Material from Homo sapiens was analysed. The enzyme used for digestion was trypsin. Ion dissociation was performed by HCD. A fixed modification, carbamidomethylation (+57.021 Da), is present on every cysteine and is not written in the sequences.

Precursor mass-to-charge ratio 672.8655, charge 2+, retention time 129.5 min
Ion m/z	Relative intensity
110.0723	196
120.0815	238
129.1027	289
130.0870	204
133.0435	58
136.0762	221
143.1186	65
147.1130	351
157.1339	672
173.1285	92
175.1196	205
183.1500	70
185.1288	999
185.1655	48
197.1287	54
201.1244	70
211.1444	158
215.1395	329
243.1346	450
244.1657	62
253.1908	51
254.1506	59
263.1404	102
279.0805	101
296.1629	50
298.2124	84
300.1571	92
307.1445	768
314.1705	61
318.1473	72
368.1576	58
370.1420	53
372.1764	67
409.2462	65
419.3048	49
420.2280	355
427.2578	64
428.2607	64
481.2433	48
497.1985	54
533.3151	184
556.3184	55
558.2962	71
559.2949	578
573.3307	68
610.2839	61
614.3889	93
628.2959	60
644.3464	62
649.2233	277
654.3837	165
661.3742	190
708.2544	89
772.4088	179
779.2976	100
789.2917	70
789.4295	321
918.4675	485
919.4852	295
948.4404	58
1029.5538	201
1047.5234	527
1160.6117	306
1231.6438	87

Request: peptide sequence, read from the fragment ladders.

The 2+ precursor ion, m/z 672.8655, has neutral mass 1343.716 Da.

From a start of water plus a proton (19.018), the y ions read from the C-terminal end:
y1 147.1130: +128.0952 = K
y2 307.1445: +160.0315 = C(+57.02)
y3 420.2280: +113.0835 = L/I
y4 533.3151: +113.0871 = L/I
y5 661.3742: +128.0591 = Q
y6 789.4295: +128.0553 = Q
y7 918.4675: +129.0380 = possibly E
y8 1047.5234: +129.0559 = E
y9 1160.6117: +113.0883 = L/I
y10 1231.6438: +71.0321 = A
Subtract the last y ion from the whole peptide (MH+): 113.08 = L/I

b ions, from the N-terminus, starting at a proton (1.007):
b2 185.1288: +184.1215 = possibly A + L/I (order not shown)
b3 298.2124: +113.0836 = L/I
b4 427.2578: +129.0454 = E

Putting the steps together: LALE{129.0380}QQLLCK. This is not a full sequence. Mass does not tell L from I, so L stands for either.

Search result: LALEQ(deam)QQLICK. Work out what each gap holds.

Q(deam) accounts for the 129.0380 gap (calc. 129.043).
Whole peptide: calculated 1343.712 Da, measured 1343.716.

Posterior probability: 99%
What each peak is: {"129.10": "y1-H2O", "130.09": "y1-NH3", "133.04": "imm. C(cam)", "147.11": "y1", "157.13": "a2", "185.13": "b2", "215.14": "internal LE-CO", "243.13": "internal LE", "296.16": "internal ALE-H2O", "298.21": "b3", "307.14": "y2", "314.17": "internal ALE", "372.18": "internal LEQ(deam)", "409.25": "b4-H2O", "420.23": "y3", "427.26": "b4", "533.32": "y4", "644.35": "y5-NH3", "661.37": "y5", "772.41": "y6-NH3", "789.43": "y6", "918.47": "y7", "1047.52": "y8", "1160.61": "y9", "1231.64": "y10"}